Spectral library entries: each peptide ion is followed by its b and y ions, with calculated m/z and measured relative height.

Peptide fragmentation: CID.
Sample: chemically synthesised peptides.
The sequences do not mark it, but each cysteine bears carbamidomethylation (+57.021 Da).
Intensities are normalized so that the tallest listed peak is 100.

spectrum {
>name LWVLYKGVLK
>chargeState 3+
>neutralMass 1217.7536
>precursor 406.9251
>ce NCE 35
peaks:
147.113, 2 y1
180.136, 1 y3(2+)
208.647, 1 y4(2+)
260.197, 1 y2
300.171, 29 b2
354.226, 5 y6(2+)
359.265, 1 y3
399.239, 3 b3
402.244, 1 b6(2+)
416.287, 6 y4
460.302, 100 y8(2+)
480.289, 1 b8(2+)
512.323, 1 b4
536.831, 1 b9(2+)
544.382, 4 y5
553.342, 55 y9(2+)
675.386, 2 b5
707.445, 5 y6
803.481, 1 b6
820.529, 2 y7
860.503, 1 b7
919.598, 1 y8
959.571, 2 b8
}

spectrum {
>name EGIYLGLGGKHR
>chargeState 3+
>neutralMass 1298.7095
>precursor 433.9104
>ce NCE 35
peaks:
156.593, 1 y2(2+)
175.119, 1 y1
187.071, 1 b2
249.151, 1 y4(2+)
277.662, 5 y5(2+)
312.178, 1 y2
334.204, 5 y6(2+)
362.714, 100 y7(2+)
419.256, 29 y8(2+)
463.219, 1 b4
497.294, 1 y4
500.788, 35 y9(2+)
554.316, 1 y5
557.330, 4 y10(2+)
576.303, 1 b5
585.841, 1 y11(2+)
633.324, 1 b6
667.400, 1 y6
724.421, 1 y7
746.408, 1 b7
837.505, 1 y8
988.546, 1 b10
}

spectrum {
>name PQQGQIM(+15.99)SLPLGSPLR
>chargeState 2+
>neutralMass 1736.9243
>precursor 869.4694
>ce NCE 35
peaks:
288.203, 1 y2
354.177, 6 b3
385.256, 9 y3
411.199, 2 b4
470.285, 1 y9(2+)
472.288, 4 y4
529.309, 13 y5
539.257, 6 b5
543.802, 1 y10(2+)
600.344, 1 y11(2+)
642.393, 2 y6
652.341, 9 b6
664.374, 1 y12(2+)
692.884, 1 y13(2+)
739.446, 100 y7
756.914, 13 y14(2+)
799.377, 5 b7
820.943, 3 y15(2+)
852.530, 38 y8
886.409, 2 b8
939.562, 17 y9
999.493, 24 b9
1086.598, 23 y10
1096.546, 1 b10
1199.682, 13 y11
1209.630, 5 b11
1266.651, 2 b12
1327.740, 3 y12
1353.683, 4 b13
1384.762, 13 y13
1450.736, 1 b14
1512.820, 8 y14
1563.820, 2 b15
1640.879, 1 y15
}

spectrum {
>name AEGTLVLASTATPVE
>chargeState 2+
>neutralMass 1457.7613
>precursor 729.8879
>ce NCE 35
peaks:
247.129, 4 y2
258.108, 1 b3
344.182, 72 y3
359.156, 3 b4
445.229, 70 y4
472.240, 5 b5
516.266, 8 y5
571.309, 46 b6
617.314, 47 y6
684.393, 62 b7
704.346, 88 y7
755.430, 66 b8
775.383, 73 y8
842.462, 44 b9
888.467, 71 y9
943.509, 13 b10
987.536, 11 y10
1014.547, 78 b11
1100.620, 4 y11
1115.594, 100 b12
1201.667, 1 y12
1212.647, 3 b13
1258.689, 1 y13
1311.715, 25 b14
}

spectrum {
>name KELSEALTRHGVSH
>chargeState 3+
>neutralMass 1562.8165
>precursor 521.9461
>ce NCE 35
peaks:
156.077, 9 y1
186.118, 1 b3(2+)
200.103, 1 y4(2+)
243.109, 12 y2
258.145, 2 b2
268.632, 1 y5(2+)
294.155, 1 b5(2+)
329.674, 1 b6(2+)
342.177, 2 y3
346.683, 1 y6(2+)
371.229, 2 b3
386.216, 1 b7(2+)
397.207, 3 y7(2+)
399.199, 7 y4
436.740, 1 b8(2+)
453.749, 2 y8(2+)
458.261, 1 b4
489.267, 17 y9(2+)
514.790, 1 b9(2+)
536.258, 7 y5
553.789, 4 y10(2+)
583.320, 7 b10(2+)
587.304, 4 b5
597.305, 21 y11(2+)
611.831, 4 b11(2+)
653.847, 65 y12(2+)
658.341, 3 b6
661.365, 21 b12(2+)
692.359, 3 y6
704.881, 54 b13(2+)
718.368, 100 y13(2+)
771.425, 3 b7
793.406, 5 y7
872.472, 1 b8
906.490, 2 y8
977.528, 2 y9
1028.573, 1 b9
1106.570, 1 y10
1165.632, 1 b10
1193.602, 4 y11
1222.654, 1 b11
1306.686, 1 y12
1321.722, 1 b12
}

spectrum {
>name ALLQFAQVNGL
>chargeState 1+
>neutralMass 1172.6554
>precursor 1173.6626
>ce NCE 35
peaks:
402.235, 1 y4
426.271, 1 b4
530.293, 5 y5
573.340, 6 b5
601.330, 5 y6
644.377, 15 b6
748.399, 8 y7
772.435, 25 b7
871.504, 100 b8
876.457, 8 y8
985.547, 35 b9
989.541, 10 y9
1042.568, 30 b10
1102.625, 1 y10
}

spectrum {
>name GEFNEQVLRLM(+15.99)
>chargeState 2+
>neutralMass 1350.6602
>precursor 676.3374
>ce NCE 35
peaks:
279.137, 33 y2
324.199, 1 y5(2+)
334.140, 2 b3
388.228, 1 y6(2+)
435.238, 100 y3
448.183, 2 b4
452.750, 1 y7(2+)
509.771, 2 y8(2+)
537.272, 7 b9(2+)
548.323, 61 y4
577.225, 9 b5
583.305, 27 y9(2+)
593.814, 5 b10(2+)
647.391, 27 y5
647.827, 27 y10(2+)
705.284, 5 b6
775.449, 24 y6
804.352, 19 b7
904.492, 10 y7
917.436, 35 b8
1018.535, 7 y8
1073.537, 54 b9
1165.603, 1 y9
1186.621, 23 b10
}

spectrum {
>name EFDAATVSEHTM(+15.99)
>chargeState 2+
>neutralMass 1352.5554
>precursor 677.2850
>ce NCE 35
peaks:
267.101, 2 y2
277.118, 3 b2
360.155, 1 y6(2+)
392.145, 6 b3
404.160, 7 y3
410.679, 1 y7(2+)
446.197, 5 y8(2+)
463.182, 4 b4
481.716, 1 y9(2+)
533.202, 11 y4
534.219, 19 b5
539.229, 2 y10(2+)
544.238, 1 b10(2+)
620.234, 100 y5
635.267, 11 b6
719.303, 40 y6
734.336, 10 b7
820.351, 70 y7
821.368, 21 b8
891.388, 31 y8
950.410, 1 b9
962.425, 8 y9
1077.452, 11 y10
1087.469, 3 b10
1188.517, 8 b11
1224.520, 1 y11
}

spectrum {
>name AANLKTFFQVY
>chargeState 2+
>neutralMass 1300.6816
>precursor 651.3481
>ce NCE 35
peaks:
182.081, 1 y1
257.124, 3 b3
281.150, 13 y2
300.179, 1 b6(2+)
370.208, 9 b4
409.208, 6 y3
447.248, 1 b8(2+)
498.303, 16 b5
511.277, 38 b9(2+)
523.289, 1 y8(2+)
556.277, 10 y4
560.811, 100 b10(2+)
580.311, 4 y9(2+)
599.351, 5 b6
615.830, 1 y10(2+)
703.345, 4 y5
746.420, 14 b7
804.393, 5 y6
893.488, 17 b8
932.488, 7 y7
1021.547, 48 b9
1045.572, 1 y8
1120.615, 13 b10
1159.615, 1 y9
}

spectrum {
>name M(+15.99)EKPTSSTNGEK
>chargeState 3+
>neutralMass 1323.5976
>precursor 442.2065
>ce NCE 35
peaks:
147.113, 6 y1
274.637, 2 y5(2+)
276.155, 2 y2
277.085, 3 b2
302.144, 14 b5(2+)
318.153, 35 y6(2+)
333.177, 17 y3
345.660, 100 b6(2+)
361.669, 26 y7(2+)
389.176, 19 b7(2+)
405.180, 5 b3
412.193, 8 y8(2+)
447.220, 14 y4
460.720, 23 y9(2+)
524.767, 15 y10(2+)
525.232, 15 b10(2+)
548.267, 33 y5
589.288, 22 y11(2+)
589.753, 22 b11(2+)
603.281, 13 b5
635.299, 61 y6
690.313, 10 b6
722.332, 15 y7
777.345, 2 b7
823.379, 3 y8
920.432, 2 y9
}